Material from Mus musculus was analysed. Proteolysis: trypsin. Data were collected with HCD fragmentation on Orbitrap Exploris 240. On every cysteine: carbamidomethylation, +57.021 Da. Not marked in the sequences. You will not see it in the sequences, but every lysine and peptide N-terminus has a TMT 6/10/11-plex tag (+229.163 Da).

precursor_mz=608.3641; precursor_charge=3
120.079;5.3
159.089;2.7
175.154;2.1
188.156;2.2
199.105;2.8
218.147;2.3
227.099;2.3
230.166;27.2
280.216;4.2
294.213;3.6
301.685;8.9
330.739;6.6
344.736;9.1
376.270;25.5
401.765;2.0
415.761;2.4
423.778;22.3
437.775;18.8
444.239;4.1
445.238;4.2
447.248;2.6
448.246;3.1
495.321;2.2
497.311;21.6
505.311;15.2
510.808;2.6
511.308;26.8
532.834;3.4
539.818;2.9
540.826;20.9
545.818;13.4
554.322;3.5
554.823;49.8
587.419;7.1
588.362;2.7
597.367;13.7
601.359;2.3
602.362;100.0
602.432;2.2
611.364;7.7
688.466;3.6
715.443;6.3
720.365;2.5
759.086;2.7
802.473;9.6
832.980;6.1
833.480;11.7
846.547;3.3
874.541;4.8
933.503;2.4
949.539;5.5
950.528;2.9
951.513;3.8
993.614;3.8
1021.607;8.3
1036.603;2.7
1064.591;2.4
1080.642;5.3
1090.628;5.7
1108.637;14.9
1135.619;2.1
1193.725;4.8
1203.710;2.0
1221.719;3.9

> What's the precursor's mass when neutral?
1822.070 Da = 3 × (m/z − 1.00728).

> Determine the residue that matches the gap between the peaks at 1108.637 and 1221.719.
Gap of 113.082 observed, consistent with residue mass 113.084 for leucine or isoleucine (L/I).

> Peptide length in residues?
9 amino acid residues.

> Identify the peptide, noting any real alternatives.
KTWFSIPEK (99%)

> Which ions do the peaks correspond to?
120.08 [imm. F] | 159.09 [imm. W] | 199.11 [int. PE-CO] | 227.10 [int. PE] | 230.17 [whole tag] | 294.21 [b1^2] | 301.69 [y3^2] | 344.74 [b2^2] | 376.27 [y1] | 437.78 [b3^2] | 445.24 [int. FSIP] | 505.31 [y2] | 511.31 [b4^2] | 545.82 [b5-H2O^2] | 554.82 [b5^2] | 587.42 [b1] | 602.36 [y3] | 611.36 [b6^2] | 688.47 [b2] | 715.44 [y4] | 802.47 [y5] | 846.55 [a3] | 874.54 [b3] | 949.54 [y6] | 993.61 [a4] | 1021.61 [b4] | 1080.64 [a5] | 1090.63 [b5-H2O] | 1108.64 [b5] | 1135.62 [y7] | 1193.73 [a6] | 1203.71 [b6-H2O] | 1221.72 [b6]

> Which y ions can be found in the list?
y1, y2, y3, y4, y5, y6 and y7.